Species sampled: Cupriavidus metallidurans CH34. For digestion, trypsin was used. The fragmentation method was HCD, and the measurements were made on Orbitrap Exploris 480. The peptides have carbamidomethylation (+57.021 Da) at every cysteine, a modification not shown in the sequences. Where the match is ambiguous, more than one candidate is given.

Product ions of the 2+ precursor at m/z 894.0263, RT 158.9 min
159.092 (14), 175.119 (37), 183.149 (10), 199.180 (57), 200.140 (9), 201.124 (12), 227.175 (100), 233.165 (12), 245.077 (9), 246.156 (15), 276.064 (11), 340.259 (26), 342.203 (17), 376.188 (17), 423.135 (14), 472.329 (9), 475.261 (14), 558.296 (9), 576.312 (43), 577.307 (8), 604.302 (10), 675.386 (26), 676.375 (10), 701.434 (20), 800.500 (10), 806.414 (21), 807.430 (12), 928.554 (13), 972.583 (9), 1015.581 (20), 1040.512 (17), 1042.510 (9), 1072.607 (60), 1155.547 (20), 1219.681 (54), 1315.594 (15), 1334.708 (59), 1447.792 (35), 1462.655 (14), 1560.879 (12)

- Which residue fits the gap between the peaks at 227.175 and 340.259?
  Difference 113.084, in line with leucine or isoleucine (L/I) (residue mass 113.084).

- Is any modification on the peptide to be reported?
  Modifications to report: none.

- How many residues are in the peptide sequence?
  It contains 16 residues.

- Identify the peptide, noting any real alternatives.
  ILILDFGSQVTQLIAR
Est. probability: 99%

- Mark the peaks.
  175.12 (y(1)), 199.18 (a(2)), 201.12 (internal VT), 227.18 (b(2)), 246.16 (y(2)), 340.26 (b(3)), 342.20 (internal ILD), 472.33 (y(4)), 701.43 (y(6)), 800.50 (y(7)), 928.55 (y(8)), 1015.58 (y(9)), 1072.61 (y(10)), 1219.68 (y(11)), 1334.71 (y(12)), 1447.79 (y(13)), 1560.88 (y(14))
Apparently also in the isolation window: FLDEVSLGDGAIFCDFSMVTSNVR, charge 3, m/z 893.75; its peaks: 376.19 (b(3)), 475.26 (y(4)), 576.31 (y(5)), 604.30 (b(5)), 806.41 (y(7)), 1155.55 (y(10)), 1462.66 (y(12))